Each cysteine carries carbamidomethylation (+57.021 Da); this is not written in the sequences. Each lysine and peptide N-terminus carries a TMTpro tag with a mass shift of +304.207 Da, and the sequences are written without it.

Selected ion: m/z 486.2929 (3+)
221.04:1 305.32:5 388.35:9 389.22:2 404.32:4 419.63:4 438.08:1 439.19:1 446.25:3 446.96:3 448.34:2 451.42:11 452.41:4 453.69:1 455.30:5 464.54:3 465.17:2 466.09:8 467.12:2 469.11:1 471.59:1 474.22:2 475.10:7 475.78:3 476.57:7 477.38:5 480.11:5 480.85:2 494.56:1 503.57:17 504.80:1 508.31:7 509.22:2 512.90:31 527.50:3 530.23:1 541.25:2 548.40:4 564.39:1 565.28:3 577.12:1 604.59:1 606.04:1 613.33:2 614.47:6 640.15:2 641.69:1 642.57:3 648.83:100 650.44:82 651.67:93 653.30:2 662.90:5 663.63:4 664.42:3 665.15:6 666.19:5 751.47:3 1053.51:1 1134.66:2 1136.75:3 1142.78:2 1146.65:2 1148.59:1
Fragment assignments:
| m/z | ion |
|---|---|
| 451.42 | y1 +K |
| 548.40 | y2 +P |
| 663.63 | y3 +S[Formyl] |
| 503.57 | y6^2 +LTQ |
| 565.28 | b2 +FL |
| 455.30 | b5^2 +TQS[Formyl] |
Possible identities:
#1 FLTQS[Formyl]PK 0.75
Observed mass: 1455.857 Da

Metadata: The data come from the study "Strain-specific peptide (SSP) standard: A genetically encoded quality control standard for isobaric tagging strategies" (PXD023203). Sample from Mus musculus. Conditions of this sample: material: liver; mixed channels: liver from 8 mouse strains (129S1/SvImJ, A/J, C57BL/6J, CAST/EiJ, NOD/ShiLtJ, NZO/HlLtJ, PWK/PhJ, WSB/EiJ). Digested with trypsin. Acquisition details: instrument Orbitrap Eclipse, fragmentation CID. Low-resolution MS/MS; allow 0.5 m/z on fragment masses.